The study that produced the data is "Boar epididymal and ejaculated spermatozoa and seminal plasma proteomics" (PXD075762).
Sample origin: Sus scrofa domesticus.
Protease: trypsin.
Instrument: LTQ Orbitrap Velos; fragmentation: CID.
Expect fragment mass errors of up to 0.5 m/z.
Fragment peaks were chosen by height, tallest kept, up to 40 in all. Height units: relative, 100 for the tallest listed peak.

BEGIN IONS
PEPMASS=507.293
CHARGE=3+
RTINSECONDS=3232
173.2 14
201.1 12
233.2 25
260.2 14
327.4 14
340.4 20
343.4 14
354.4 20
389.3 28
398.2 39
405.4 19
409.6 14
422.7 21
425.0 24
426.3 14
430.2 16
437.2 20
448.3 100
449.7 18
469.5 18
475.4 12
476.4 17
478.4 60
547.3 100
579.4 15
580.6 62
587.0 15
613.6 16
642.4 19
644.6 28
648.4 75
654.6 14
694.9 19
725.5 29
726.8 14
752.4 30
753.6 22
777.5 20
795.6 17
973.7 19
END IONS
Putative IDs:
  LTKPLTAFTVC[+57.0215]LR: almost certain
Theoretical neutral mass: 1518.8592 Da
Explained intensity: 62%
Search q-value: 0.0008
Observed mass: 1518.857 Da
Stretches of unproven order: L1-K3, P4-A7, C11-R13
Matched peaks:
448.3,y3
547.3,y4
648.4,y5
795.6,y6
398.2,y6^2
343.4,b3
725.5,b7
437.2,b8^2
973.7,b9
777.5,y6-18
389.3,y6-18^2
425.0,y7-18^2
475.4,y8-18^2
580.6,y10-18^2
694.9,y12-18^2
354.4,b7-18^2
478.4,b9-18^2